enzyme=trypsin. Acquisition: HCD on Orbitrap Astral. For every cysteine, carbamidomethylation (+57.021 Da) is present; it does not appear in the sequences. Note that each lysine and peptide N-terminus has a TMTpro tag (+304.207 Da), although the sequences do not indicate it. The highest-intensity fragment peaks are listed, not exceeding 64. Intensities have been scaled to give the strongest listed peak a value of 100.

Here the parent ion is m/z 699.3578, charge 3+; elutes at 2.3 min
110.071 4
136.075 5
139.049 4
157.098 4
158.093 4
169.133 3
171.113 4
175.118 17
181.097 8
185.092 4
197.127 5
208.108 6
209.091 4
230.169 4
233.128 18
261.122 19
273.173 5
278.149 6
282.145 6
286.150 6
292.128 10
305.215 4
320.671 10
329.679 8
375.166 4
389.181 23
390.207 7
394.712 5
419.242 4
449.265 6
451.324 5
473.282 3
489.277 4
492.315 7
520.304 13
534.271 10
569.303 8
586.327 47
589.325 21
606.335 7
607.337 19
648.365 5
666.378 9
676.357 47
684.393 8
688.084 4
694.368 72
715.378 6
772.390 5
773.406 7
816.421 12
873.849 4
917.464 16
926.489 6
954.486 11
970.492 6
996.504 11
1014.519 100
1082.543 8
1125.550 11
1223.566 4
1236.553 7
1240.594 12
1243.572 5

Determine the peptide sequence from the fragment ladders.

The precursor has m/z 699.3578 and charge 3+, which gives a neutral mass of 2095.052 Da.

Beginning at water plus a proton (19.018), read the y ions from the C-terminus:
y1 175.118: +156.100 = R
y3 390.207: +215.089 = a gap that may be N + T, or Q + S (this step gives no order)
y4 489.277: +99.070 = V
y5 586.327: +97.050 = P
y6 715.378: +129.051 = E
y7 816.421: +101.043 = T
y8 917.464: +101.043 = T
y9 1014.519: +97.055 = P
Remainder from the last y ion to MH+: 1081.54 = a gap, not read here

Starting from a proton (1.007), the b series reads from the N-terminus:
b2 449.265: +448.258 = a gap that may be G + S, after taking off the terminal +304.21 (this step gives no order)
b3 520.304: +71.039 = A
b4 607.337: +87.033 = S
b5 694.368: +87.031 = S
b7 954.486: +260.118 = a gap that may be L/I + M(+15.99), or P + Y (this step gives no order)
b8 1082.543: +128.057 = Q

These singly charged ions give only part of the sequence: {448.258}ASS{260.118}QPTTEPV{215.089}R.

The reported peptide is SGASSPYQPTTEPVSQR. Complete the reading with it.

448.258 = (tmtpro)-SG (calculated 448.261)
260.118 = PY (calculated 260.116)
215.089 = SQ (calculated 215.091)
The peptide's calculated mass is 2095.051 Da.

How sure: almost certain
Annotated peaks:
136.075 imm(Y)
157.098 int. SP-CO
158.093 y1-NH3
169.133 int. PV-CO
175.118 y1
185.092 int. SP
197.127 int. PV
233.128 int. PY-CO
261.122 int. PY
286.150 y2-NH3
292.128 int. YQ
305.215 intact tag
389.181 int. PYQ
390.207 y3
449.265 b2
489.277 y4
492.315 a3
520.304 b3
569.303 y5-NH3
586.327 y5
589.325 b4-H2O
607.337 b4
676.357 b5-H2O
694.368 b5
715.378 y6
773.406 b6-H2O
816.421 y7
917.464 y8
926.489 a7
954.486 b7
996.504 y9-H2O
1014.519 y9
1082.543 b8
1125.550 y10-NH3